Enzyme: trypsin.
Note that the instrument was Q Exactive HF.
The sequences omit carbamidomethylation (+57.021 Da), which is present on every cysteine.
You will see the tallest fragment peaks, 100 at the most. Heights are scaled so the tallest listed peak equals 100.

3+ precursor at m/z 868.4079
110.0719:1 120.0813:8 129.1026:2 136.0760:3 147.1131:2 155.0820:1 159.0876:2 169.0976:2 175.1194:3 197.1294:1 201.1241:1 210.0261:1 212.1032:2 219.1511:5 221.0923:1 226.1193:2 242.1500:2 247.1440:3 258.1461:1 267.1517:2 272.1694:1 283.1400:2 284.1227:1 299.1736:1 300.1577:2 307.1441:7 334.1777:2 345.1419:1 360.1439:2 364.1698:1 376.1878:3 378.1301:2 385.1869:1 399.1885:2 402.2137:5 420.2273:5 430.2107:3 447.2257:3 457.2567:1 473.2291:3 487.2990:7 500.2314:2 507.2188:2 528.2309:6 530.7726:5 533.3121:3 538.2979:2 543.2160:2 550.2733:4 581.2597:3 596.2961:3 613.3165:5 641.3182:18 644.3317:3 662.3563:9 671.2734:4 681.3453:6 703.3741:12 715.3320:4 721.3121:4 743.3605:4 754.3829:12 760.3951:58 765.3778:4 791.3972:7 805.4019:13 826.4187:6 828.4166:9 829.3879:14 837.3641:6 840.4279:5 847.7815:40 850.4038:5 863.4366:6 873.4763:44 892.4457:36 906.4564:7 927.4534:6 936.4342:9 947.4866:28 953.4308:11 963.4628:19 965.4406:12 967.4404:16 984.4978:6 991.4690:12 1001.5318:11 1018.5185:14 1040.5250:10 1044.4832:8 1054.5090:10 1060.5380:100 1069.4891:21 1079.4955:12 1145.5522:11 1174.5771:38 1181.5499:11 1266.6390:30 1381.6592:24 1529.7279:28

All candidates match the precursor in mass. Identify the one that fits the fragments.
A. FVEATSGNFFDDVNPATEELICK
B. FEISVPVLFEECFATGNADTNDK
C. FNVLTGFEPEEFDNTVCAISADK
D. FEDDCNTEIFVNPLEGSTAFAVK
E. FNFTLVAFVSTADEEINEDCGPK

FVEATSGNFFDDVNPATEELICK, candidate A.

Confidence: high, 99%
Fragment assignments: 120.0813 imm(F) | 129.1026 y1-H2O | 147.1131 y1 | 219.1511 a2 | 247.1440 b2 | 283.1400 int NPA | 300.1577 int VEA | 307.1441 y2 | 376.1878 b3 | 378.1301 int FDD | 399.1885 int PATE | 420.2273 y3 | 447.2257 b4 | 528.2309 int PATEE | 530.7726 y9++ | 533.3121 y4 | 641.3182 int PATEEL | 662.3563 y5 | 791.3972 y6 | 892.4457 y7 | 953.4308 b9 | 1060.5380 y9 | 1174.5771 y10